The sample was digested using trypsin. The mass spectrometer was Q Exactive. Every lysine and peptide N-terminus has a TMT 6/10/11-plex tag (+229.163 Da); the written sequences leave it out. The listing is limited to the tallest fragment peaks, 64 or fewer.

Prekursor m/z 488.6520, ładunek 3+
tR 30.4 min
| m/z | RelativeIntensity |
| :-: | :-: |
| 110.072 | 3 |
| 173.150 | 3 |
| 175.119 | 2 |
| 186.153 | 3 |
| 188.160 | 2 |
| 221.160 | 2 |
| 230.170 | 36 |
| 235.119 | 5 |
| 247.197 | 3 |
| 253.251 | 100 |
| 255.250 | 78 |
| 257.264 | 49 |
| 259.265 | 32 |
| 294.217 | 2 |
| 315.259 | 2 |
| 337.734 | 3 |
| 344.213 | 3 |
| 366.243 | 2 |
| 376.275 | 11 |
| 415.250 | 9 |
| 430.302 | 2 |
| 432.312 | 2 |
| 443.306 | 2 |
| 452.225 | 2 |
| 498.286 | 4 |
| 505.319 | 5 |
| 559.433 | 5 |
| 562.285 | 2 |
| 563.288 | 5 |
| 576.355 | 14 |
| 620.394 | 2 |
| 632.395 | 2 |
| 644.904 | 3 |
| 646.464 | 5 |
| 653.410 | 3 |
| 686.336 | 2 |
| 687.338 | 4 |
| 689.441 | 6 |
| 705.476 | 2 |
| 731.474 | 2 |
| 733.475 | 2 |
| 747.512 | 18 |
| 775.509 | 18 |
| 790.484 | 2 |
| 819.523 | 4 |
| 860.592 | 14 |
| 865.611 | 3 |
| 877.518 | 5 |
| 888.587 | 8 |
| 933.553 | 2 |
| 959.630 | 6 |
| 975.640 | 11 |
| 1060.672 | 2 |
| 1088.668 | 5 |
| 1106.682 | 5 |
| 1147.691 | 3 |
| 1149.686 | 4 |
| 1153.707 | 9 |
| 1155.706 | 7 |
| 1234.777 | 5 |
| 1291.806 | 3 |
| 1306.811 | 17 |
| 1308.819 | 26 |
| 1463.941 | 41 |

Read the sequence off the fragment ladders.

The uncharged mass of the precursor at m/z 488.6520 (3+) is 1462.934 Da.

Starting from water plus a proton (19.018), the y series reads from the C-terminus:
y1 376.275: +357.257 = K(+229.16)
y2 505.319: +129.044 = E
y3 576.355: +71.036 = A
y4 689.441: +113.086 = L/I
y5 790.484: +101.043 = T
y6 877.518: +87.034 = S
Going from the last y ion to the whole peptide (MH+): 586.42 = K(+229.16) with the terminal +229.16

b ions, from the N-terminus, starting at a proton (1.007):
b? 775.509: +774.502 = an unassigned stretch
b? 888.587: +113.078 = L/I
b? 959.630: +71.043 = A
b? 1088.668: +129.038 = E
Remainder from the last b ion to MH+ minus water: 357.26 = K(+229.16)

The sequence assigned to this spectrum is KSTIAEK, and its computed mass is 1462.933 Da. The masses do not tell L from I, so that choice is not read from the ladders.

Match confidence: very strong, 99%
Peak assignments:
cleaved tag 230.170
b1^2 294.217
b2^2 337.734
y1 376.275
y2 505.319
a1 559.433
y3 576.355
a2 646.464
y4 689.441
a3 747.512
b3 775.509
y5 790.484
a4 860.592
y6 877.518
b4 888.587
b5 959.630
a6 1060.672
b6 1088.668
prec 1463.941